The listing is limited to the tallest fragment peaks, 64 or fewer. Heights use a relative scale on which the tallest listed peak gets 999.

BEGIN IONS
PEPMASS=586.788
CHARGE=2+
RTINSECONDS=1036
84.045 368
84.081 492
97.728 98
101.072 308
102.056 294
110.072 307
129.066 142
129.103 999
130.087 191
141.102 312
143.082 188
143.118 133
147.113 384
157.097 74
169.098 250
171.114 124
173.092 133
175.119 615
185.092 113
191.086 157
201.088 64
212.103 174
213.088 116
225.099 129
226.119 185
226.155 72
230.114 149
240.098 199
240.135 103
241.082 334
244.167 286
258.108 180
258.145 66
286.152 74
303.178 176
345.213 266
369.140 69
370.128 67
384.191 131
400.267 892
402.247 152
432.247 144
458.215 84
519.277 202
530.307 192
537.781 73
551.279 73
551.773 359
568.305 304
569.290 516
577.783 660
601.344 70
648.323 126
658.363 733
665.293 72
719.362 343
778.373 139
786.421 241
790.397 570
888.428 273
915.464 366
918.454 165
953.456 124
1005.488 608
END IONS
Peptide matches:
- QEEQGAQVQR | 99%
Mods: none; Theoretical neutral mass: 1171.5582 Da; Backbone bonds with an ion: 8 of 9; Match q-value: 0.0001; Species: Mus musculus
Peak annotations: 175.119 is y1, 303.178 is y2, 402.247 is y3, 530.307 is y4, 601.344 is y5, 658.363 is y6, 786.421 is y7, 915.464 is y8, 258.108 is b2, 286.152 is y2-NH3, 240.098 is b2-H2O, 241.082 is b2-NH3, 369.140 is b3-H2O, 370.128 is b3-NH3, 101.072 is a1, 230.114 is a2, 577.783 is precursor-H2O 2+, 84.045 is imm(E-H2O), 102.056 is imm(E)

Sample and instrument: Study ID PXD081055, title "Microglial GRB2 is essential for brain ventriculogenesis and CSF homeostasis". Species: Mus musculus. Recorded for this sample: material: whole brain; genotype: wild type (Grb2 fl/fl control). Digestion was done with trypsin. These are HCD spectra acquired on Q Exactive Plus.